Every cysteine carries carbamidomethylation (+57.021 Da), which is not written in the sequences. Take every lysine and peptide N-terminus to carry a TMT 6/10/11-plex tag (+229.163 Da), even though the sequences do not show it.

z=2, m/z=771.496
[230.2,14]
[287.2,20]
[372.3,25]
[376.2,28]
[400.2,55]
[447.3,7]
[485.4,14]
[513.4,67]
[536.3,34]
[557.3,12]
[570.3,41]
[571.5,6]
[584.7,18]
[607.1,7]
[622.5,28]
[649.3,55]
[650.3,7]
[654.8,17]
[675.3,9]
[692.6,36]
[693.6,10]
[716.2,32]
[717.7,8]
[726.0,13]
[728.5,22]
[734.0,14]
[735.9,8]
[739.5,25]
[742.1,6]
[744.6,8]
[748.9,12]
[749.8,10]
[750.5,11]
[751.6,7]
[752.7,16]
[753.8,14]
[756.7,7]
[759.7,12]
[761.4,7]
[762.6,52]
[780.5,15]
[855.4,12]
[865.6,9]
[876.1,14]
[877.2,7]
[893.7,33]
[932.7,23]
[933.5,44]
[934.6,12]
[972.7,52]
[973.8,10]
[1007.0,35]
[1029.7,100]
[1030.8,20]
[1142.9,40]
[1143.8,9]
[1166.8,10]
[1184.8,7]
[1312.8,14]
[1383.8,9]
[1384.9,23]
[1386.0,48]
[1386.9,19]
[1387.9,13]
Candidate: GLIGPLIICK
Estimated confidence: secure, 98%
Mods: only the fixed ones
Calculated monoisotopic mass: 1540.9781 Da
Bonds covered: 8 of 9
Measured neutral mass: 1540.977 Da
Order taken from the database: P5-L6
Interpreted peaks:
y1	376.2
y2	536.3
y3	649.3
y6	972.7
y7	1029.7
y8	1142.9
b1	287.2
b2	400.2
b3	513.4
b4	570.3
b6	780.5
b7	893.7
b9	1166.8
a2	372.3
a3	485.4
a7	865.6
y3 isotope	650.3
y6 isotope	973.8
y7 isotope	1030.8
y8 isotope	1143.8

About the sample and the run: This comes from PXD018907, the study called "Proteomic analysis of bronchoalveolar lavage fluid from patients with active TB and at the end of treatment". Source organism: Homo sapiens. The protein sample was treated with trypsin for digestion. Spectra were recorded on Orbitrap Fusion Lumos using CID fragmentation. Expect fragment mass errors of up to 0.5 m/z.